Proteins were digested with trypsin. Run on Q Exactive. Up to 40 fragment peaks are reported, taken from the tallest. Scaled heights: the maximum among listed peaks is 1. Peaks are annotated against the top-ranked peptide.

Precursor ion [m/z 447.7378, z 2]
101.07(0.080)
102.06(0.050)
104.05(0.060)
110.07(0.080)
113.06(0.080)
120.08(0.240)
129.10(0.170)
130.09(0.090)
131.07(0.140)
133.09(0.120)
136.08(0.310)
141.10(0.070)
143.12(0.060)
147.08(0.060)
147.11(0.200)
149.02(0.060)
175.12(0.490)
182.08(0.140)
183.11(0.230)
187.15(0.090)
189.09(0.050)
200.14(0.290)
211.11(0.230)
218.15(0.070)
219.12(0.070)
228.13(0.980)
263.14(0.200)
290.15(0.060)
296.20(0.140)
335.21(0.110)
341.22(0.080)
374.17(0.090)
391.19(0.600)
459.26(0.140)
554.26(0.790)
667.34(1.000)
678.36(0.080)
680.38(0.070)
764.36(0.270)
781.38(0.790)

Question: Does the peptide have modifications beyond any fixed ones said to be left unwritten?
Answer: No, there is none to report.

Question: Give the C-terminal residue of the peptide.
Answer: The residue is arginine (R).

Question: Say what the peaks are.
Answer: 175.12 -> y1+; 290.15 -> y2+; 391.19 -> y3+; 554.26 -> y4+; 667.34 -> y5+; 781.38 -> y6+; 228.13 -> b2+; 341.22 -> b3+; 374.17 -> y3-NH3+; 764.36 -> y6-NH3+; 211.11 -> b2-NH3+; 200.14 -> a2+; 136.08 -> imm(Y)

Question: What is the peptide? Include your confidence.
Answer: {"INLYTDR": 0.99}